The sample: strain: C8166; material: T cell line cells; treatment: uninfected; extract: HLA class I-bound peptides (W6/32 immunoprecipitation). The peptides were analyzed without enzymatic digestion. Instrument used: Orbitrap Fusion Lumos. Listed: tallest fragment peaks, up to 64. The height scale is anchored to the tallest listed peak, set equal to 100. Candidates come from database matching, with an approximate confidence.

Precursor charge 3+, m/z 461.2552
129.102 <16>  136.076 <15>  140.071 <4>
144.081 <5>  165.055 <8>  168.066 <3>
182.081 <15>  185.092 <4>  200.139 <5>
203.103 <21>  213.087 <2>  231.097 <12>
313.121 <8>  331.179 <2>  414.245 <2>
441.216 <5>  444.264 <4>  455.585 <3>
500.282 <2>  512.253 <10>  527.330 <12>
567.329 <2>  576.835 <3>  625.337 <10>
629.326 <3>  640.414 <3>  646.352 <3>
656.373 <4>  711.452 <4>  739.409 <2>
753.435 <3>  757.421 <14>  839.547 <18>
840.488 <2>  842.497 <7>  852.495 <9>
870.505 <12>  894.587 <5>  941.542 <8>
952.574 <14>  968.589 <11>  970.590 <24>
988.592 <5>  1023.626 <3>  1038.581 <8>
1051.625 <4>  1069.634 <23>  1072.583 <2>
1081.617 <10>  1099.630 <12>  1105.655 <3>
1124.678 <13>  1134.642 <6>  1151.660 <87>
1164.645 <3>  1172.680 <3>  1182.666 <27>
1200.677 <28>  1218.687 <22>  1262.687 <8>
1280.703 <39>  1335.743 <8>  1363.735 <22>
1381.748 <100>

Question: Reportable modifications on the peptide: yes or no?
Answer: Modifications to report: none.

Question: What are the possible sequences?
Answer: TEIREKLAKMY (high)

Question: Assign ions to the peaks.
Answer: 182.081 = y1 | 313.121 = y2 | 441.216 = y3 | 512.253 = y4 | 625.337 = y5 | 753.435 = y6 | 1038.581 = y8 | 1151.660 = y9 | 1280.703 = y10 | 231.097 = b2 | 500.282 = b4 | 629.326 = b5 | 757.421 = b6 | 870.505 = b7 | 941.542 = b8 | 1069.634 = b9 | 1200.677 = b10 | 1134.642 = y9-NH3 | 567.329 = y9-H2O++ | 1262.687 = y10-H2O | 213.087 = b2-H2O | 739.409 = b6-H2O | 852.495 = b7-H2O | 1051.625 = b9-H2O | 1182.666 = b10-H2O | 203.103 = a2 | 1172.680 = a10 | 1381.748 = prec | 200.139 = internal AK | 331.179 = internal AKM | 414.245 = internal REK | 444.264 = internal LAKM | 527.330 = internal IREK | 136.076 = Imm-Y